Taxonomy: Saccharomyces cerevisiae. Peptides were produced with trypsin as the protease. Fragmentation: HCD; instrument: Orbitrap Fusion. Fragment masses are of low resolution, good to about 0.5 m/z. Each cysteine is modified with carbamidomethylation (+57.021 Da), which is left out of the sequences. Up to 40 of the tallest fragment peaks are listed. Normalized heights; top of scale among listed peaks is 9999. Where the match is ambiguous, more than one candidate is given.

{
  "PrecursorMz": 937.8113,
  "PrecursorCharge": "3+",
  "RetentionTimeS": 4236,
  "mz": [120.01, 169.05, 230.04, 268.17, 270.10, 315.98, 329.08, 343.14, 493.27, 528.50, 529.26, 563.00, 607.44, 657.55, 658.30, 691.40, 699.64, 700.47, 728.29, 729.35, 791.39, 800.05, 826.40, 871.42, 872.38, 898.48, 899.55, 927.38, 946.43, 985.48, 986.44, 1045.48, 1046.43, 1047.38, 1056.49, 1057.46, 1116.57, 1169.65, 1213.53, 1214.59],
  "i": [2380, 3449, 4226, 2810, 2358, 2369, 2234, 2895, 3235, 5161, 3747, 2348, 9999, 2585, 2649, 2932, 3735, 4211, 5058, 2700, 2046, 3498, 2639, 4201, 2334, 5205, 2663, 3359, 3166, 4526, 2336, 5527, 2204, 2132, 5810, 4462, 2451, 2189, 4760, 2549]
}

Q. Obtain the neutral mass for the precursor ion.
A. It comes to 2810.412 Da, via (m/z − 1.00728) × 3.

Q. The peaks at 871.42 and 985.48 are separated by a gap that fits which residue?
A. They sit 114.06 apart, and that matches asparagine (N) (residue mass 114.04).

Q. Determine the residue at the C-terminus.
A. Lysine (K)

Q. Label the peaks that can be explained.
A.
y(2) +LK[Label:13C(6)15N(2)]: 268.17
y(6): 728.29
y(8) +GI: 898.48
y(9) +F: 1045.48
y(10) +A: 1116.57
y(11) +P: 1213.53
y(11)(2+): 607.44
y(12)(2+) +T: 658.30
b(7): 871.42
b(8) +N: 985.48
b(8)(2+): 493.27
b(9) +A: 1056.49
b(10) +L: 1169.65
b(12)(2+) +ND: 699.64
b(14)(2+) +VT: 800.05
b(14)-NH3(2+) or b(14)-H2O(2+): 791.39
F immonium: 120.01
y(6) M+1: 729.35
b(7) M+1: 872.38
y(8) M+1: 899.55
b(8) M+1: 986.44
y(9) M+1: 1046.43
b(9) M+1: 1057.46
y(11) M+1: 1214.59

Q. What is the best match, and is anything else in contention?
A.
  VTR[Label:13C(6)15N(4)]EDFLNALNDVTPAFGISEEDLK[Label:13C(6)15N(2)]	99%

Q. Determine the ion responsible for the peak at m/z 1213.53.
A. m/z 1213.53 is labelled y(11), which refers to the last 11 residues (PAFGISEEDLK), charge 1+.